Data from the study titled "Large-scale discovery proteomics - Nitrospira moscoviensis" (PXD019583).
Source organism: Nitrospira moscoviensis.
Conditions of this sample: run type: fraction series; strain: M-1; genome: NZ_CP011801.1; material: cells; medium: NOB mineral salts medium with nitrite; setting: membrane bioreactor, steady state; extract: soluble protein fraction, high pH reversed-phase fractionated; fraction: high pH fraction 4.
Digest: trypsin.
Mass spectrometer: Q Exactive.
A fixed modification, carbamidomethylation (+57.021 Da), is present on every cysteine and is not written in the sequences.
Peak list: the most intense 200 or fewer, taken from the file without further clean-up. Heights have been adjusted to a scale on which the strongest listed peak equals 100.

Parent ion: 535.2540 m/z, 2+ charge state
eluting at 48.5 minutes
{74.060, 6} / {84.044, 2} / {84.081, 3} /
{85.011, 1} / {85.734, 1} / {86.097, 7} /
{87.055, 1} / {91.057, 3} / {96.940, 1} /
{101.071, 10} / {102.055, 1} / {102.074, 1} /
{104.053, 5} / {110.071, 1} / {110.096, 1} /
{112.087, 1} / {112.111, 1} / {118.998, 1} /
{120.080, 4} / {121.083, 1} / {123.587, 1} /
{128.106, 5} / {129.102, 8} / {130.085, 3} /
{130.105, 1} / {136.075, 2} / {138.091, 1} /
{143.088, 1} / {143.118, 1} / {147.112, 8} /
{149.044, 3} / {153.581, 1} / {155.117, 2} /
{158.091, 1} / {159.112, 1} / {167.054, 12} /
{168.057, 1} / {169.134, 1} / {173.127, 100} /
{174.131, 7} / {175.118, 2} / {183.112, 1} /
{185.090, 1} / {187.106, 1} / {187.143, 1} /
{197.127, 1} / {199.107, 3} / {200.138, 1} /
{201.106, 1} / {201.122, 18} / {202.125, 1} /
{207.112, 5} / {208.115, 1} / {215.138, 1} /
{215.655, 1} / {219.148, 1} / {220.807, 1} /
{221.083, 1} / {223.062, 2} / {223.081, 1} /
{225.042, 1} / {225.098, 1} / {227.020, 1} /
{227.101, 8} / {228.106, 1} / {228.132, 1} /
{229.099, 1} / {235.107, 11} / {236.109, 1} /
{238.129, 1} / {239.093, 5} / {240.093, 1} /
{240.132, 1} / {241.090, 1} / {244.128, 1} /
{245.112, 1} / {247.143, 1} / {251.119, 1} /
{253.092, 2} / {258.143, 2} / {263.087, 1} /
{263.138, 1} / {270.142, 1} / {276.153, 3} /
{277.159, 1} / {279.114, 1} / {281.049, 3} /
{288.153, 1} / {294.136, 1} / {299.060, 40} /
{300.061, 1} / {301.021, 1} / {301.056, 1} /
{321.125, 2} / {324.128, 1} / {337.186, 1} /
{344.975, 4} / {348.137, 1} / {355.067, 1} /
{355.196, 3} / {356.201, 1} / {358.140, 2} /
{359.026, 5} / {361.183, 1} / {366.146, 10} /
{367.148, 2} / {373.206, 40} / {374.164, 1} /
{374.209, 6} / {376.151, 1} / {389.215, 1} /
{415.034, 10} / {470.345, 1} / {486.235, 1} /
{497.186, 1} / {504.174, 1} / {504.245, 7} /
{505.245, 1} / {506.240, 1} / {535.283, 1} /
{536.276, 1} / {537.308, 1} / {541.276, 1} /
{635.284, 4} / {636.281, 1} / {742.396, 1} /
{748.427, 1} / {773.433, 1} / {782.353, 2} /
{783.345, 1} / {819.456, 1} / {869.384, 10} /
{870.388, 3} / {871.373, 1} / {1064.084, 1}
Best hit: TVSFMMPEK - confident, 99%
Modified residues: none; Molecular formula: C47H76N10O14S2; Calculated mass: 1068.4984 Da; Mass error: -4.6 ppm; Bonds covered: 7 of 8; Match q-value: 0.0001; Order taken from the database: T1-V2
Identified fragments:
m/z 147.112: y1
m/z 276.153: y2
m/z 373.206: y3
m/z 504.245: y4
m/z 635.284: y5
m/z 782.353: y6
m/z 869.384: y7
m/z 201.122: b2
m/z 288.153: b3
m/z 129.102: y1-H2O
m/z 130.085: y1-NH3
m/z 258.143: y2-H2O
m/z 355.196: y3-H2O
m/z 486.235: y4-H2O
m/z 183.112: b2-H2O
m/z 270.142: b3-H2O
m/z 74.060: a1
m/z 173.127: a2
m/z 159.112: int(VS-CO)
m/z 187.106: int(VS)
m/z 199.107: int(PE-CO)
m/z 201.106: int(MP-CO)
m/z 207.112: int(SF-CO)
m/z 227.101: int(PE)
m/z 229.099: int(MP)
m/z 235.107: int(SF)
m/z 251.119: int(FM-CO)
m/z 263.087: int(MM)
m/z 279.114: int(FM)
m/z 348.137: int(SFM-H2O)
m/z 358.140: int(MPE)
m/z 366.146: int(SFM)
m/z 497.186: int(SFMM)
m/z 84.044: imm. E-H2O
m/z 84.081: imm. K-NH3
m/z 102.055: imm. E
m/z 104.053: imm. M
m/z 120.080: imm. F
m/z 121.083: imm. F 13C
m/z 130.105: y1-H2O 13C
m/z 174.131: a2 13C
m/z 202.125: b2 13C
m/z 208.115: int(SF-CO) 13C
m/z 228.106: int(PE) 13C
m/z 236.109: int(SF) 13C
m/z 277.159: y2 13C
m/z 356.201: y3-H2O 13C
m/z 367.148: int(SFM) 13C
m/z 374.209: y3 13C
m/z 505.245: y4 13C
m/z 636.281: y5 13C
m/z 870.388: y7 13C